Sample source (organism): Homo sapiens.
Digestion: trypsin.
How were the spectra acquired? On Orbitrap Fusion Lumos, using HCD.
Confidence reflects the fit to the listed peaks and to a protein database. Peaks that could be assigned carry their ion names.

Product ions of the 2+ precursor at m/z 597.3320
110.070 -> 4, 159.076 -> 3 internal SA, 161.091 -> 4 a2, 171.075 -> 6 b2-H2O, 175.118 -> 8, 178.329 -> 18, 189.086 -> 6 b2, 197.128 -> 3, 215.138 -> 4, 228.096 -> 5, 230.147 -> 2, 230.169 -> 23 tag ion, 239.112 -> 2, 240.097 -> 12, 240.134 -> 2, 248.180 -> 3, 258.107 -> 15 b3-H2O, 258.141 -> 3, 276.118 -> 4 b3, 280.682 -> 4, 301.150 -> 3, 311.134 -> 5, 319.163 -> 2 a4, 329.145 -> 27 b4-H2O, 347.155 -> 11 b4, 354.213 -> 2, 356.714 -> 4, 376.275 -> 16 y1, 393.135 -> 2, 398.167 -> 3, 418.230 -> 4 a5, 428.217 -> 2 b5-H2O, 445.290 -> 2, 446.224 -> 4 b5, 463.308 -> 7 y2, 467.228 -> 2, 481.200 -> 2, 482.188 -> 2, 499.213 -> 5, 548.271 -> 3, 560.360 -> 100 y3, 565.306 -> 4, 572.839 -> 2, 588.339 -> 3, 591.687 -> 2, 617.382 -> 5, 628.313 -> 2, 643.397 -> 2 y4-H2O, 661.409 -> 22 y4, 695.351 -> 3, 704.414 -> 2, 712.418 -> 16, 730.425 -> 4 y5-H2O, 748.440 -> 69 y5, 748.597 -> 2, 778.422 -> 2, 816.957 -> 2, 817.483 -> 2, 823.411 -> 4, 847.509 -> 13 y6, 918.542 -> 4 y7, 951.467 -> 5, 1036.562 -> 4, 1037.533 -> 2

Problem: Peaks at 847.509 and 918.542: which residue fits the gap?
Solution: It works out to 71.033, which fits alanine (A) (residue mass 71.037).

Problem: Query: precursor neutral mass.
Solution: 1192.649 Da, which is the difference m/z − 1.00728 multiplied by 2.

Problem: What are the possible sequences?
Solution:
  TSSAVSTPSK(tmt): 0.99

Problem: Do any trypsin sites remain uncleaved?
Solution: No.